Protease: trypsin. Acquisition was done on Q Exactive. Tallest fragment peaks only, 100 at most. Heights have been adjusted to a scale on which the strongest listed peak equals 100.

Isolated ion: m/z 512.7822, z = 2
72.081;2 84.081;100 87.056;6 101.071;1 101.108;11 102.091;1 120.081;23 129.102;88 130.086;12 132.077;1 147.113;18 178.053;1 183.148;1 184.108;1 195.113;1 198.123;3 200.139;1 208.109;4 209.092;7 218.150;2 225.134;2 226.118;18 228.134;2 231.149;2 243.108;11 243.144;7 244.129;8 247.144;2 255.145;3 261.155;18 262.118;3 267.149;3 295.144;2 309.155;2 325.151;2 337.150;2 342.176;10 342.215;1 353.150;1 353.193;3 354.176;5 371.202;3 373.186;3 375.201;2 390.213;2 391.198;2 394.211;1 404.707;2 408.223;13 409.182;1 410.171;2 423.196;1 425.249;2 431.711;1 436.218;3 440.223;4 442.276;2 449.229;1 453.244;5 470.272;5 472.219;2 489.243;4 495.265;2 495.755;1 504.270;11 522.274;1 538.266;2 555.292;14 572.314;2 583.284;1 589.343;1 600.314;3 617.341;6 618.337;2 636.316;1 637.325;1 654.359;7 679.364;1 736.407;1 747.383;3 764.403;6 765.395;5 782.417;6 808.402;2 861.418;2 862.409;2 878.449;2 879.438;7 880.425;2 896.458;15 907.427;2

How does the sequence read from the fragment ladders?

Taking the precursor at m/z 512.7822 with its charge of 2+, we get a neutral mass of 1023.550 Da.

y series | from C-terminus | start H2O + H+ (19.018):
y1 147.113: +128.095 = K
y2 261.155: +114.042 = N
y3 408.223: +147.068 = F
y4 555.292: +147.069 = F
y5 654.359: +99.067 = V
y6 782.417: +128.058 = Q
y7 896.458: +114.041 = N
Interval from the last y ion to the full peptide (MH+): 128.10 = K

b series, N-terminal residue first, counted from a proton (1.007):
b2 243.144: +242.137 = possibly E + L/I, or K + N (order not shown)
b3 371.202: +128.058 = Q
b4 470.272: +99.070 = V
b5 617.341: +147.069 = F
b6 764.403: +147.062 = F
b7 878.449: +114.046 = N
Last b -> MH+ - H2O (whole peptide): 128.10 = K

matched_peptide = KNQVFFNK; calculated_mass = 1023.550 Da.

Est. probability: 0.99
Peaks accounted for: 72.081 = immonium V, 84.081 = immonium K-NH3, 87.056 = immonium N, 101.071 = immonium Q, 101.108 = a1, 120.081 = immonium F, 129.102 = y1-H2O, 130.086 = y1-NH3, 147.113 = y1, 200.139 = int(QV-CO), 225.134 = b2-H2O, 226.118 = b2-NH3, 228.134 = int(QV), 243.108 = int(NQ), 243.144 = b2, 244.129 = y2-NH3, 247.144 = int(VF), 261.155 = y2, 262.118 = int(FN), 267.149 = int(FF-CO), 295.144 = int(FF), 342.176 = int(NQV), 353.193 = b3-H2O, 354.176 = b3-NH3, 371.202 = b3, 375.201 = int(QVF), 390.213 = y3-H2O, 391.198 = y3-NH3, 394.211 = int(VFF), 408.223 = y3, 440.223 = y7-NH3²⁺, 442.276 = a4, 453.244 = b4-NH3, 470.272 = b4, 489.243 = int(NQVF), 504.270 = precursor-NH3²⁺, 538.266 = y4-NH3, 555.292 = y4, 589.343 = a5, 600.314 = b5-NH3, 617.341 = b5, 654.359 = y5, 736.407 = a6, 747.383 = b6-NH3, 764.403 = b6, 765.395 = y6-NH3, 782.417 = y6, 861.418 = b7-NH3, 878.449 = b7, 879.438 = y7-NH3, 896.458 = y7